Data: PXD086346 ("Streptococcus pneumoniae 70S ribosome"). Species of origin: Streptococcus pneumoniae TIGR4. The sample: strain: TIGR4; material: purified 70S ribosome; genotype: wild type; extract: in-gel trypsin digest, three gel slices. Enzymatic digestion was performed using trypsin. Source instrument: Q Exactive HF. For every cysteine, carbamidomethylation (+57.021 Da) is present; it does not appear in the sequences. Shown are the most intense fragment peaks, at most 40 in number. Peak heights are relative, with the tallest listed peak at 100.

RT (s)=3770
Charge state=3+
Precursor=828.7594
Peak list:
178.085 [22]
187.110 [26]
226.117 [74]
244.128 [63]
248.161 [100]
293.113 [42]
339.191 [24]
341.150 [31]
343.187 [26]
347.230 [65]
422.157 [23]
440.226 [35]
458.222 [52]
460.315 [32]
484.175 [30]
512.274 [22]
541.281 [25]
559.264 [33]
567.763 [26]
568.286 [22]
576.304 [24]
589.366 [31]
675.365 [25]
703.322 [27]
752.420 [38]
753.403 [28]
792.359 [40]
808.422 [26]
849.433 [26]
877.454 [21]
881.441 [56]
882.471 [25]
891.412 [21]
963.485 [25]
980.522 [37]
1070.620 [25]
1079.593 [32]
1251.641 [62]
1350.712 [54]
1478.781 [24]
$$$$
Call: VDKDTPVNHQVGDVVEYEIVTK
ID confidence: confident
Mods: none
Molecular formula: C109H174N28O38
Precursor error: +0.8 ppm
Backbone bonds with an ion: 13 of 21
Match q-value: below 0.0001
Marked peaks: [(187.11, "a2"), (244.13, "internal-DK"), (248.16, "y2"), (293.11, "internal-EY"), (347.23, "y3"), (422.16, "internal-EYE"), (458.22, "b4"), (460.32, "y4"), (559.26, "b5"), (589.37, "y5"), (752.42, "y6"), (808.42, "y14^2"), (963.49, "y17^2"), (980.52, "y8"), (1079.59, "y9"), (1251.64, "y11"), (1350.71, "y12"), (1478.78, "y13")]